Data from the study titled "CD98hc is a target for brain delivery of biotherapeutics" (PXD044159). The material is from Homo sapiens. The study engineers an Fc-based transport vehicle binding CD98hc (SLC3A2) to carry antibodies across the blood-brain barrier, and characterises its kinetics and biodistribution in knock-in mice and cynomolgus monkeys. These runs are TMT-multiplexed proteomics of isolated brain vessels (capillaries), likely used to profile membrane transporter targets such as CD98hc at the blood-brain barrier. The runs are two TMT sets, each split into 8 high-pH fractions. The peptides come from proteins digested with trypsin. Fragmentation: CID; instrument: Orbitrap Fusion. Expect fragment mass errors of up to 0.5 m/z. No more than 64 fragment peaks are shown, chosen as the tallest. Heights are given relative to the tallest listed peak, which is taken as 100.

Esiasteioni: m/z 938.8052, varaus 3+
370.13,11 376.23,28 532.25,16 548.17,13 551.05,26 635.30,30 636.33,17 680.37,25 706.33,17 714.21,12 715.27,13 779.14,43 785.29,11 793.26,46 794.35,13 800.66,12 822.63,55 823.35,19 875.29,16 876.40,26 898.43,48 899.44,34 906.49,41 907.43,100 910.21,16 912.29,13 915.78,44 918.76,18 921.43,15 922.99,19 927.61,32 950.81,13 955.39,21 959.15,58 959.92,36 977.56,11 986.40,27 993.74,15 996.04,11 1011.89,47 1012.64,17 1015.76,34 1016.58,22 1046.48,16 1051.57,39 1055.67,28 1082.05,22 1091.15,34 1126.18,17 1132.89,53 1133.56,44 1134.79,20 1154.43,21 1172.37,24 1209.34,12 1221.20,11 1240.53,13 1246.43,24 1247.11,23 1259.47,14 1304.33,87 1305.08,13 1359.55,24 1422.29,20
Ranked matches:
#1 AHDGGIYAISWSPDSTHLLSASGDK(+229.16) - 0.99
Elemental formula: C121[13C]4H189N32[15N]O41
Error: +4.1 ppm
Protein's organism: Homo sapiens
Residues whose order the peaks leave open: A1-D3, G4-I6, S12-L18, G23-D24
Assignments: 376.23 y1; 548.17 y3; 635.30 y4; 706.33 y5; 714.21 b7; 779.14 y13²⁺ or b15²⁺; 785.29 b8; 793.26 y6 or y20³⁺; 822.63 y14²⁺; 898.43 b9 or b17²⁺; 906.49 y7; 915.78 y15²⁺; 955.39 b18²⁺; 959.15 y16²⁺; 1011.89 b19²⁺; 1015.76 y17²⁺; 1132.89 y19²⁺; 1240.53 b12-H2O; 1246.43 y22²⁺